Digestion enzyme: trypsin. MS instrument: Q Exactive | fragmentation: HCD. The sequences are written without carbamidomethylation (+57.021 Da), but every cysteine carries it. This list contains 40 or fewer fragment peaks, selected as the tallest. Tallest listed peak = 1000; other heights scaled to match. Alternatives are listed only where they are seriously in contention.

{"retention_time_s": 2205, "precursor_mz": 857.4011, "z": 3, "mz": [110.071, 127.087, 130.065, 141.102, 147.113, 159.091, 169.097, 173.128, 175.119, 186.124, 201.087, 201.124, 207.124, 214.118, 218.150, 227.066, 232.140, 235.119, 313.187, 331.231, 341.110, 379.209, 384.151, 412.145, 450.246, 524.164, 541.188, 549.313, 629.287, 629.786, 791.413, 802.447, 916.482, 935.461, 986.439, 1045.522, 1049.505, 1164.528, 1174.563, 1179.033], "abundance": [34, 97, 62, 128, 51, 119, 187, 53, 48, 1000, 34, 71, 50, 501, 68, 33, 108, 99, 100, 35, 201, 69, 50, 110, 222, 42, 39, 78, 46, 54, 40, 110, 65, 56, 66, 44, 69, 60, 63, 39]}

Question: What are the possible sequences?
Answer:
#1 NVVTGQPHSNWWDNGSNQVAFGR (99%)

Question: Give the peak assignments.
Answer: imm H at 110.07 | imm W at 159.09 | int. VT-CO at 173.13 | y(1) at 175.12 | a(2) at 186.12 | int. VT at 201.12 | int. PH-CO at 207.12 | b(2) at 214.12 | y(2) at 232.14 | int. PH at 235.12 | b(3) at 313.19 | y(3) at 379.21 | y(4) at 450.25 | y(5) at 549.31 | y(7) at 791.41 | y(9) at 935.46 | y(17)++ at 986.44 | y(10) at 1049.51 | y(11) at 1164.53 | y(21)++ at 1179.03